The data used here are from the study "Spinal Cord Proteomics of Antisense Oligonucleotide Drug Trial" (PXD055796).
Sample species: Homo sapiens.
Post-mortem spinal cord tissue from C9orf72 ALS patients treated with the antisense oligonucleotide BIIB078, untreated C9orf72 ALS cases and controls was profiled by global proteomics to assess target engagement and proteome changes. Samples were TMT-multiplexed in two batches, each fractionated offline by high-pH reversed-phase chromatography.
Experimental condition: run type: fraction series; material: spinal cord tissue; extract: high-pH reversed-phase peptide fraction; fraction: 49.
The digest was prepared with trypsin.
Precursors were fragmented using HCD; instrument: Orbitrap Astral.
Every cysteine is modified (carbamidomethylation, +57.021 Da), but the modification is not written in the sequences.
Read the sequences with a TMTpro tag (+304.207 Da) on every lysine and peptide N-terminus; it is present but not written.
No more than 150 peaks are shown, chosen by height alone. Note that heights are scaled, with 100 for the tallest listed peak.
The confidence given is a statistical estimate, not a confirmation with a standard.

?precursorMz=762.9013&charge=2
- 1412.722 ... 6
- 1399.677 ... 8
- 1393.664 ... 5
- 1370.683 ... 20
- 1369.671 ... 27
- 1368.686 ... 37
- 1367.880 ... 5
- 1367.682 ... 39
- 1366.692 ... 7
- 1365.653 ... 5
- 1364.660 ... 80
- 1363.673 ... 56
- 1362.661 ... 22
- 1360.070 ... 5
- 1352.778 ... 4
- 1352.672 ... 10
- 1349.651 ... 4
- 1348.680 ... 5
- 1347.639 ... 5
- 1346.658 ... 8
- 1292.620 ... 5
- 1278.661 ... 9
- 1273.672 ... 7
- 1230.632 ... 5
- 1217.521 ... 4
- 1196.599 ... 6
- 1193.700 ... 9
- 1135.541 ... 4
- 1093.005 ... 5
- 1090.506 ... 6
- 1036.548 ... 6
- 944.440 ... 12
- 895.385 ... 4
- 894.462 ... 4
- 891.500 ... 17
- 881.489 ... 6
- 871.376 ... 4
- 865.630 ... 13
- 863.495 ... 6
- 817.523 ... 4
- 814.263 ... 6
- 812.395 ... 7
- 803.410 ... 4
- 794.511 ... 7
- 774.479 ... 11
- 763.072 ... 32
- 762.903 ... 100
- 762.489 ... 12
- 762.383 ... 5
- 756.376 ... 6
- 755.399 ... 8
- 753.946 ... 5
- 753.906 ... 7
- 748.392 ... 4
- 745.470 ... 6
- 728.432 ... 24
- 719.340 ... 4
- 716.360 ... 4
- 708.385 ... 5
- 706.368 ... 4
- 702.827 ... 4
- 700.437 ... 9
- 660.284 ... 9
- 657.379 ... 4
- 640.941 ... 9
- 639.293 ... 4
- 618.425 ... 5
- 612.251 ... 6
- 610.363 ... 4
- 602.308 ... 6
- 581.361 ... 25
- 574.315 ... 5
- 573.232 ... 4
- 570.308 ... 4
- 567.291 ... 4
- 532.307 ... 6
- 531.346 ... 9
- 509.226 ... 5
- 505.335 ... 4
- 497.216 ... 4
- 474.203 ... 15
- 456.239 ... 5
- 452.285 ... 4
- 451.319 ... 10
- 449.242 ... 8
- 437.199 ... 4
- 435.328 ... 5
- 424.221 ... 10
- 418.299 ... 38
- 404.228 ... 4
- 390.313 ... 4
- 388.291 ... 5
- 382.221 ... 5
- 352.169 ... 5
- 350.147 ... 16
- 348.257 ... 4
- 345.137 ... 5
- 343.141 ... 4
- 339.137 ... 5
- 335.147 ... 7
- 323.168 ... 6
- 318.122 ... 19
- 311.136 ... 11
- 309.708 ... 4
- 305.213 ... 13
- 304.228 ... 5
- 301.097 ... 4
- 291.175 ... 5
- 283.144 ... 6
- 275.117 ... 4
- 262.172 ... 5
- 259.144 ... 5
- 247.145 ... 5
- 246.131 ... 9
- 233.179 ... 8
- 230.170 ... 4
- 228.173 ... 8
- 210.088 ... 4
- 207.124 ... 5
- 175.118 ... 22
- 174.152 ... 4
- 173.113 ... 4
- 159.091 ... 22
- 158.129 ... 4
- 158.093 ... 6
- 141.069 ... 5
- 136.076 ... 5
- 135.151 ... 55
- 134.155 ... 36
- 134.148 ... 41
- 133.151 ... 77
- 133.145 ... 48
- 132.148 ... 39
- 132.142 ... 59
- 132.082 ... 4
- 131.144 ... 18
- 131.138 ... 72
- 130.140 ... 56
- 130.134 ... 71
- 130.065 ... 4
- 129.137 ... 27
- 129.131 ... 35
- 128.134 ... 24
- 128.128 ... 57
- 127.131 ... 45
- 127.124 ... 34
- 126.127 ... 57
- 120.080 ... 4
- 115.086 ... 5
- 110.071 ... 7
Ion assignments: 175.12 y1 +R, 335.15 y2 +C, 944.44 y6, 418.30 b1 +I, 581.36 b2 +Y, 728.43 b3 +F, 891.50 b4 +Y, 158.09 y1-NH3, 318.12 y2-NH3, 700.44 a3, 863.50 a4, 753.91 prec-H2O(2+), 762.90 prec(2+), 474.20 int. YFY, 497.22 int. FYW, 660.28 int. YFYW, 120.08 imm. F, 136.08 imm. Y, 159.09 imm. W, 305.21 cleaved tag, 126.13 reporter ion, 127.12 reporter ion, 127.13 reporter ion, 128.13 reporter ion, 128.13 reporter ion, 129.13 reporter ion, 129.14 reporter ion, 130.13 reporter ion, 130.14 reporter ion, 131.14 reporter ion, 131.14 reporter ion, 132.14 reporter ion, 132.15 reporter ion, 133.15 reporter ion, 133.15 reporter ion, 134.15 reporter ion, 134.16 reporter ion, 135.15 reporter ion
Best hit: IYFYWLCR
ID confidence: 85%
Could also be: IYFYWICR (10%)
Elemental formula: C69[13C]7H106N14[15N]2O15S; Precursor mass error: -2.6 ppm